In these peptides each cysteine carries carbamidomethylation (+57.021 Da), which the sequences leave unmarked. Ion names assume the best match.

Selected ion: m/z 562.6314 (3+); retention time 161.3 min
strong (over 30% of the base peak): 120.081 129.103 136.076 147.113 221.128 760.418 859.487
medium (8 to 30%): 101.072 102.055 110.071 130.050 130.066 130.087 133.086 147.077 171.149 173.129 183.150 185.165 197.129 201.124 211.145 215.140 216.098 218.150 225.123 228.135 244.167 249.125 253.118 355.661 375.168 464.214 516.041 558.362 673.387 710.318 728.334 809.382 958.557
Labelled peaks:
ion	m/z
immonium Q	101.072
immonium F	120.081
y1-H2O	129.103
y1-NH3	130.087
immonium Y	136.076
y1	147.113
y2-NH3	201.124
int. SQ	216.098
y2	218.150
a2	221.128
int. IN	228.135
b2	249.125
b4	464.214
y5	558.362
y6	673.387
b6-H2O	710.318
b6	728.334
y7	760.418
b7-H2O	809.382
y8	859.487
y9	958.557
Possible sequences:
  TFSQYTVVSDINLAK - 99%
Formula: C76H120N18O25 | Monoisotopic mass: 1684.8672 Da | Error: +3.1 ppm | From protein: All-trans-retinol dehydrogenase [NAD(+)] ADH4 (ADH4, P08319) | Protein positions: 151-165

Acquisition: The analysed material came from Homo sapiens. Sample details: method: Q Exactive, LC-MS/MS. MS/MS fragmentation: HCD.